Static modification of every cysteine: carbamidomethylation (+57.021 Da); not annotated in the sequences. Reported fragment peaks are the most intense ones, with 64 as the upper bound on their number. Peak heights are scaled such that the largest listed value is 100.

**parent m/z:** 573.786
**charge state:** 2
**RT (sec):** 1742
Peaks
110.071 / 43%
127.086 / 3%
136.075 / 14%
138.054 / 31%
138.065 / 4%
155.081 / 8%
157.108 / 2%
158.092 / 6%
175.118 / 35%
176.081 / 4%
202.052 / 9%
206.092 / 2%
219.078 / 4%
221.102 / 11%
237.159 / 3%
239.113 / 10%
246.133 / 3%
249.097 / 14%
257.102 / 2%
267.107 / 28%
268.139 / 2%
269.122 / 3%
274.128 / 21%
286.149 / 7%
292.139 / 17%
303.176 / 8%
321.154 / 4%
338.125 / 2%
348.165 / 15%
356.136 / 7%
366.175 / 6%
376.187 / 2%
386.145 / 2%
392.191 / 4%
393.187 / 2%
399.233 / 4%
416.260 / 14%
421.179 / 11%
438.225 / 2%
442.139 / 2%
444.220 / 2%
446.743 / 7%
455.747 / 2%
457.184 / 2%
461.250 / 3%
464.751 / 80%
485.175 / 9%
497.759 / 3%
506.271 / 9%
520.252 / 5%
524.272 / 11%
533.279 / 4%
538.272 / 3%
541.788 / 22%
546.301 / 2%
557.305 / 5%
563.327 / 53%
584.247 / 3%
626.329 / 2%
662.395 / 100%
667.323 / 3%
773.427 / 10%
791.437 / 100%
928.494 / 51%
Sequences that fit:
* AM(ox)HEVFLQR - 99%
PTMs: oxidation on M2; Elemental formula: C50H79N15O14S; Theoretical neutral mass: 1145.5652 Da; Intensity explained: 81%; Backbone bonds with an ion: 8 of 8; Protein: Sorting nexin-32 (SNX32, Q86XE0)
Matched peaks:
110.071: H immonium
155.081: b2-CH4SO
157.108: y1-H2O
158.092: y1-NH3
175.118: y1
219.078: b2
239.113: internal HE-CO
249.097: internal HE-H2O
267.107: internal HE
286.149: y2-NH3
292.139: b3-CH4SO
303.176: y2
338.125: b3-H2O
348.165: internal HEV-H2O
356.136: b3
366.175: internal HEV
376.187: internal EVF
399.233: y3-NH3
416.260: y3
421.179: b4-CH4SO
455.747: y7-H2O 2+
457.184: a4
464.751: y7 2+
485.175: b4
506.271: y8-CH4SO 2+
520.252: b5-CH4SO
538.272: y8 2+
541.788: prec-CH4SO 2+
546.301: y4-NH3
563.327: y4
584.247: b5
662.395: y5
773.427: y6-H2O
791.437: y6
928.494: y7

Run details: The sample was obtained from Homo sapiens. Dissociation method: HCD.